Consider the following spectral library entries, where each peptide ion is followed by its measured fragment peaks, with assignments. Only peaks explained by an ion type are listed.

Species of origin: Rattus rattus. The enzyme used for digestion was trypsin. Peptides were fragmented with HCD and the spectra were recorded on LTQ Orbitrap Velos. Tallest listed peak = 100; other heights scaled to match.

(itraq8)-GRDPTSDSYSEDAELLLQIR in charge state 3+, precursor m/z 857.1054
(136.076,73) imm(Y)
(158.093,16) y1-NH3
(175.119,45) y1
(201.087,10) internal-AE
(217.082,9) internal-SE
(227.176,10) internal-LL
(242.150,18) internal-LQ
(259.671,10) b2^2
(271.177,13) y2-NH3
(288.204,13) y2
(314.172,12) internal-AEL
(316.115,15) internal-EDA
(317.183,48) b3^2
(332.109,12) internal-SED
(355.235,11) internal-LLQ
(416.265,14) y3
(517.263,100) b7^2
(529.346,30) y4
(551.773,19) b8-H2O^2
(560.780,34) b8^2
(616.333,38) b3-NH3
(633.362,40) b3
(642.310,10) b9^2
(642.431,33) y5
(676.824,10) b10-H2O^2
(755.516,39) y6
(807.864,35) b12^2
(884.558,20) y7
(907.904,10) b14^2
(955.595,40) y8
(1033.520,26) b7
(1070.623,19) y9
(1286.697,10) y11
Confidence: firm, 99%